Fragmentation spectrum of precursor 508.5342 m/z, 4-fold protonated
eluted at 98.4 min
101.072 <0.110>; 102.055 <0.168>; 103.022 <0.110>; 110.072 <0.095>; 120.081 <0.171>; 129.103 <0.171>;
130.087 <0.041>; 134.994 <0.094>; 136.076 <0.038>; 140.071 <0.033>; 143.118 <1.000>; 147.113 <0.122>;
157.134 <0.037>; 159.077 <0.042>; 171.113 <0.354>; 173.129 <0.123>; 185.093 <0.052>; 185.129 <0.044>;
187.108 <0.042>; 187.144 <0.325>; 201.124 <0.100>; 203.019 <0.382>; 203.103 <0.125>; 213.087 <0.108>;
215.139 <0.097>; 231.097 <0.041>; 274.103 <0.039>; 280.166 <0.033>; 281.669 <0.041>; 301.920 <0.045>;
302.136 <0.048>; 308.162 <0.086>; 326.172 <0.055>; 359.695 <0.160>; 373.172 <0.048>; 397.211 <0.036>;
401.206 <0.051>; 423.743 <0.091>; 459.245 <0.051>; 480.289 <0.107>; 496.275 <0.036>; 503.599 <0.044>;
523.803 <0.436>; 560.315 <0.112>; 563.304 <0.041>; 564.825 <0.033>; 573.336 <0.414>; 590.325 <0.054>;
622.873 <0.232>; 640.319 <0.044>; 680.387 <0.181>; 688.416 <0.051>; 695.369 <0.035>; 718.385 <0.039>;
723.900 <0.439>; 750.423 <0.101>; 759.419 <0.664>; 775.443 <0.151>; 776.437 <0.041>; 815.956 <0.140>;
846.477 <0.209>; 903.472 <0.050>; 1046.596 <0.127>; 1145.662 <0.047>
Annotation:
147.113 y1
560.315 y5
688.416 y6
775.443 y7
846.477 y8
423.743 y8 2+
480.289 y9 2+
1046.596 y10
523.803 y10 2+
1145.662 y11
573.336 y11 2+
622.873 y12 2+
680.387 y13 2+
723.900 y14 2+
759.419 y15 2+
815.956 y16 2+
171.113 b2
401.206 b4
129.103 y1-H2O
130.087 y1-NH3
187.108 y2-NH3
564.825 y11-NH3 2+
750.423 y15-H2O 2+
496.275 b5-H2O
143.118 a2
157.134 internal-IA-CO
159.077 internal-AS
173.129 internal-SL-CO
185.129 internal-IA
187.144 internal-TI-CO
201.124 internal-SL
203.103 internal-ET-CO
213.087 internal-ET-H2O
215.139 internal-TI
231.097 internal-ET
274.103 internal-ASD
302.136 internal-SDV
373.172 internal-ASDV
102.055 Imm-E
Shortlist:
1. GLETIASDVVSLASKAREGK 99%
Modifications: none
Explained intensity: 78%
Backbone bonds with an ion: 14 of 19
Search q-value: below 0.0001
Protein match: Dihydrolipoyllysine-residue acetyltransferase component of pyruvate dehydrogenase complex, mitochondrial (Dlat, Q8BMF4)
Measured neutral mass: 2030.108 Da

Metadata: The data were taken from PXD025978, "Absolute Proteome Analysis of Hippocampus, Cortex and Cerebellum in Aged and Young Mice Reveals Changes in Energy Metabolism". Sample: Mus musculus. Recorded for this sample: strain: C57BL/10J; extract: SDS lysate, MED FASP LysC and trypsin digest. Proteins were digested with trypsin. Setup: Q Exactive HF, HCD.